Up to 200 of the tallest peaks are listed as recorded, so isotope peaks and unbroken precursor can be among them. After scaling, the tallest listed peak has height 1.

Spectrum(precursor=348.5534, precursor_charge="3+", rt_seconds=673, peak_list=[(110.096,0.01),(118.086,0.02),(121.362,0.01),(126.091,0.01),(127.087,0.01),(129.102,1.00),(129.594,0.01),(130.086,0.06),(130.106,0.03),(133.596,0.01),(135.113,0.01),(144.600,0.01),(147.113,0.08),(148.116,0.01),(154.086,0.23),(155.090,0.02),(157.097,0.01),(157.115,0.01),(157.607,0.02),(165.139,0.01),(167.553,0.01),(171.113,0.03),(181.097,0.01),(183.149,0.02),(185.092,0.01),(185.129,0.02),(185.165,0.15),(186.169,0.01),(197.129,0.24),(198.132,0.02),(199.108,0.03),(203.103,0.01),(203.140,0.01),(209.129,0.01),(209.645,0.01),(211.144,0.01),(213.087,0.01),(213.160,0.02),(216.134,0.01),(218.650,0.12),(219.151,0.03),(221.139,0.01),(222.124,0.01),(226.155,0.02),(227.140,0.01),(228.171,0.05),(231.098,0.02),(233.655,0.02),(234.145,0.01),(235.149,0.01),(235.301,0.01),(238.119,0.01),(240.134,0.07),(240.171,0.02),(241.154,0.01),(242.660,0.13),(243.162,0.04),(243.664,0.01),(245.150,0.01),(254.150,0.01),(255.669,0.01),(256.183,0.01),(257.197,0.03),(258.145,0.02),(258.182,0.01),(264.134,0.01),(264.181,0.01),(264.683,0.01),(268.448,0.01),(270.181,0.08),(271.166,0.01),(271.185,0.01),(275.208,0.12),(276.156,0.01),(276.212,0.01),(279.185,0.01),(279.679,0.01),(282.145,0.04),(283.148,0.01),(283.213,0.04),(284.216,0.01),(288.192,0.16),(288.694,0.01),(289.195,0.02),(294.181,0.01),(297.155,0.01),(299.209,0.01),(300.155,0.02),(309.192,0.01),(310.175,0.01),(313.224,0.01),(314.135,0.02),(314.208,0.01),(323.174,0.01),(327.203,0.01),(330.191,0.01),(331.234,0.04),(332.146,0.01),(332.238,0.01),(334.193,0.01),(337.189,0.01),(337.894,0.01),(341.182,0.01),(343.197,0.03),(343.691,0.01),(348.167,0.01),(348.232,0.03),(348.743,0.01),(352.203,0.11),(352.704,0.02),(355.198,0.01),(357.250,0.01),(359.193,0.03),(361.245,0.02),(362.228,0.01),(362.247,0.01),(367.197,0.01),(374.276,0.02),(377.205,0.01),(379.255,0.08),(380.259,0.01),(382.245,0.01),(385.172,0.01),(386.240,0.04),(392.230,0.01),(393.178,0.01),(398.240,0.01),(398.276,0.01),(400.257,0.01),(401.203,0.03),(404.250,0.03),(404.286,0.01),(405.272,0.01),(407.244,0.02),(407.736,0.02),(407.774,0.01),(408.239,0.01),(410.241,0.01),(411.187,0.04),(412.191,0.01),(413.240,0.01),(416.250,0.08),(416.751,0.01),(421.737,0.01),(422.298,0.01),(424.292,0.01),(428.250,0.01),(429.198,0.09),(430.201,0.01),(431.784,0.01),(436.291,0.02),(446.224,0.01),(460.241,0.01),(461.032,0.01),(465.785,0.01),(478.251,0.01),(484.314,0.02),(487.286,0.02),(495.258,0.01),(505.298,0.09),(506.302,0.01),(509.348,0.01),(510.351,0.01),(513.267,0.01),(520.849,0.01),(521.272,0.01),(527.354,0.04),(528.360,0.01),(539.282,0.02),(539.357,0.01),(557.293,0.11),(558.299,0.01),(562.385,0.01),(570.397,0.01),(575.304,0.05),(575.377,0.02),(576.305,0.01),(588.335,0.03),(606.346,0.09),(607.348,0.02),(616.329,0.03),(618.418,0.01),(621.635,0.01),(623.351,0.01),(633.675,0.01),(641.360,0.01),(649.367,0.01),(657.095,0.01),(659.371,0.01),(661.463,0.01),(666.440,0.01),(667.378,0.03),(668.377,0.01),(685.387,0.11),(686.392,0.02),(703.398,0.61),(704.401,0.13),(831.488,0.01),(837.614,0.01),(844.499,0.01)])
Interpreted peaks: 147.113 is y1 +K | 275.208 is y2 +K | 404.250 is y3 +E | 505.298 is y4 +T | 606.346 is y5 +T | 703.398 is y6 +P | 352.203 is y6²⁺ | 831.488 is y7 +K | 416.250 is y7²⁺ | 465.785 is y8²⁺ +V | 213.160 is b2 +LV | 539.357 is b5 +KPT | 270.181 is b5²⁺ | 129.102 is y1-H2O | 130.086 is y1-NH3 | 257.197 is y2-H2O | 258.182 is y2-NH3 | 129.594 is y2-NH3²⁺ | 386.240 is y3-H2O | 487.286 is y4-H2O | 588.335 is y5-H2O | 685.387 is y6-H2O | 343.197 is y6-H2O²⁺ | 343.691 is y6-NH3²⁺ | 407.244 is y7-H2O²⁺ | 407.736 is y7-NH3²⁺ | 211.144 is b4-NH3²⁺ | 185.165 is a2 | 282.145 is internal-PTT-H2O | 300.155 is internal-PTT | 309.192 is internal-KPT-H2O | 314.135 is internal-TTE-H2O | 327.203 is internal-KPT | 332.146 is internal-TTE | 341.182 is internal-TEK-H2O | 359.193 is internal-TEK | 428.250 is internal-KPTT | 429.198 is internal-PTTE | 460.241 is internal-TTEK | 557.293 is internal-PTTEK | 130.106 is y1-H2O+i | 148.116 is y1+i | 186.169 is a2+i | 276.212 is y2+i | 283.148 is internal-PTT-H2O+i | 352.704 is y6²⁺+i | 408.239 is y7-NH3²⁺+i | 416.751 is y7²⁺+i | 430.201 is internal-PTTE+i | 506.302 is y4+i | 558.299 is internal-PTTEK+i | 607.348 is y5+i | 686.392 is y6-H2O+i | 704.401 is y6+i
Best hit: LVKPTTEKK [almost certain]
Molecular formula: C47H86N12O14 | Theoretical neutral mass: 1042.6386 Da | Mass error: -0.3 ppm | Share of listed intensity explained: 58% | Backbone bonds with an ion: 8 of 8 | Protein's organism: Homo sapiens | Precursor neutral mass: 1042.638 Da | Order not shown by the fragments: none

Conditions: The sample derives from Homo sapiens. Sample conditions: clinical group: histologically normal; time: adult; material: testis; extract: basic reversed-phase peptide fractionation; method: basic reversed-phase fractionation, LTQ Orbitrap Elite; fraction: 24. Digestion protease: trypsin. Dissociation method: HCD.